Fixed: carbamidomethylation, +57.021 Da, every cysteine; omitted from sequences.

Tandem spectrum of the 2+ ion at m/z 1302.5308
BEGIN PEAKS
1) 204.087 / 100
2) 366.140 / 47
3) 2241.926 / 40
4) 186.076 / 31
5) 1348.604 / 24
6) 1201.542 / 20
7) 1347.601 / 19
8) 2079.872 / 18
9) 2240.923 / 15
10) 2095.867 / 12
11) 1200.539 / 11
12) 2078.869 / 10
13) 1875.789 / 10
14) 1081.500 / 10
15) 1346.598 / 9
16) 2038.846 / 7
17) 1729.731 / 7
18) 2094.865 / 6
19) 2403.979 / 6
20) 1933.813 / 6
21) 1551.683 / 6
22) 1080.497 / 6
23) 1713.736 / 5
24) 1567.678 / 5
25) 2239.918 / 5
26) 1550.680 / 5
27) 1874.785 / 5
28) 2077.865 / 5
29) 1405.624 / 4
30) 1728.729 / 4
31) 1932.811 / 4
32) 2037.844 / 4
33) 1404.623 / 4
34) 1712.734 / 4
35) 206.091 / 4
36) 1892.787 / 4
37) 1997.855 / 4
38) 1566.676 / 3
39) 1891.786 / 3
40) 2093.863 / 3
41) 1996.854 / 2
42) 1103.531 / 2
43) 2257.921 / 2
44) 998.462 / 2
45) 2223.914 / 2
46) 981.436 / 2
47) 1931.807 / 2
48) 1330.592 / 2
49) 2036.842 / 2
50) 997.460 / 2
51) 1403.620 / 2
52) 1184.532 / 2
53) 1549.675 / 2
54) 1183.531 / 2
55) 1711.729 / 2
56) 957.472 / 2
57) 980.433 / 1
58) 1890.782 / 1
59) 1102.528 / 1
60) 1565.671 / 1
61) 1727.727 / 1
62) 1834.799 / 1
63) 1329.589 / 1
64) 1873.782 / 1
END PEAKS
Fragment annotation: none made
Peptide candidates: unassigned

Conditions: For digestion, trypsin was used. Peptides were fragmented with CID and the spectra were recorded on Q Exactive HF.